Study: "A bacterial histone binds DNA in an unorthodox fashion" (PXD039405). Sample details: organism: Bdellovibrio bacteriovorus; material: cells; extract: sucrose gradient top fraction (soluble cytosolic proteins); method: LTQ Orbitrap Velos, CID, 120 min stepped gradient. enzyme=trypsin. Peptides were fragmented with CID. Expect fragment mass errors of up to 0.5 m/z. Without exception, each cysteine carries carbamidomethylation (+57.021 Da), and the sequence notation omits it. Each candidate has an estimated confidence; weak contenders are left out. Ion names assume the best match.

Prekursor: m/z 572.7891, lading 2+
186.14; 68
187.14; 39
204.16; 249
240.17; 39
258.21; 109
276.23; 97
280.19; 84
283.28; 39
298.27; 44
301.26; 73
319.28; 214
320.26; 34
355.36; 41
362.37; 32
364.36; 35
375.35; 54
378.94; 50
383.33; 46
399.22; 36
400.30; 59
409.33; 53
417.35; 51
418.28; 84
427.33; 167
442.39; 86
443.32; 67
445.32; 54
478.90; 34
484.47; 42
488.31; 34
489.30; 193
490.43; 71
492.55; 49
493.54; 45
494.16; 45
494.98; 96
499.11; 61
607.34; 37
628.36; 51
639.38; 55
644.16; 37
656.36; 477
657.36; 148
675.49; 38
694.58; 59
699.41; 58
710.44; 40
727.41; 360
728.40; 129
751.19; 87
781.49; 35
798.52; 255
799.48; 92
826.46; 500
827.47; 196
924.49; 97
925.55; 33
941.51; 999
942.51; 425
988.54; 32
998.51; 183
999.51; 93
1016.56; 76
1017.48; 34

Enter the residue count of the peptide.
Residues: 13.

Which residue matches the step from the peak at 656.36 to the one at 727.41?
The spacing of 71.05 matches alanine (A), whose residue mass is 71.04.

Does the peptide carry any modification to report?
No.

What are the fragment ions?
- 204.16: y2+
- 319.28: y3+
- 418.28: y4+
- 489.30: y5+
- 675.49: y7+
- 988.54: y12+
- 494.98: y12++
- 399.22: b5+
- 656.36: b8+
- 727.41: b9+
- 826.46: b10+
- 941.51: b11+
- 998.51: b12+
- 400.30: y4-H2O+
- 639.38: b8-NH3+
- 710.44: b9-NH3+
- 924.49: b11-NH3+
- 628.36: a8+
- 699.41: a9+
- 490.43: y5+ iso1
- 827.47: b10+ iso1
- 925.55: b11-NH3+ iso1
- 942.51: b11+ iso1
- 999.51: b12+ iso1

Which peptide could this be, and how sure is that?
RGAGGAGEAVDGK - high